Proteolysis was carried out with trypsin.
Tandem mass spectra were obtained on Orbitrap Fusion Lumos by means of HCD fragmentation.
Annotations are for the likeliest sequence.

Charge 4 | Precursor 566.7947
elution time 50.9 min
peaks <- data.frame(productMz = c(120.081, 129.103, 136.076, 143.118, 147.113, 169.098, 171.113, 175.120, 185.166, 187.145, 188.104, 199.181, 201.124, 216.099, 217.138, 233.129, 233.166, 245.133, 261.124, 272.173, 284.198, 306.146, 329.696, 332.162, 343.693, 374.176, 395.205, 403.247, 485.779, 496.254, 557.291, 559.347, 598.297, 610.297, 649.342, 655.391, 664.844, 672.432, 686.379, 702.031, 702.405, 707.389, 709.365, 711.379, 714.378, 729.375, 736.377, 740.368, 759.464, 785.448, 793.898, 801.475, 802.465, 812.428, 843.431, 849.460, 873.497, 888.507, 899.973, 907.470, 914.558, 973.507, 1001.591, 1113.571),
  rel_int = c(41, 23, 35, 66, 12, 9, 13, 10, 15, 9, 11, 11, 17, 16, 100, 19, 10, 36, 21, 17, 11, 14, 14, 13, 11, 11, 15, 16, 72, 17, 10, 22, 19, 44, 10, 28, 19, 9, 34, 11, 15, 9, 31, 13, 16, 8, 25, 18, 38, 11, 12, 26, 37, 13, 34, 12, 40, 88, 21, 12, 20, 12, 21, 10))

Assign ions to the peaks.
120.081 imm F, 136.076 imm Y, 175.120 y1, 343.693 b5++, 395.205 y3, 403.247 b3, 496.254 y4, 610.297 y5, 664.844 b11++, 686.379 b5, 709.365 y6, 714.378 b12++, 740.368 y13++, 785.448 b6

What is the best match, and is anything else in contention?
1. FRVPWVDDKGQVQVNTGYR | near certain, 99%
Likely co-fragmented peptide: MLESIGLLEK, 2+, precursor 566.82. Ions: 147.113 y1, 245.133 b2, 374.176 b3, 559.347 y5, 672.432 y6, 759.464 y7, 888.507 y8, 1001.591 y9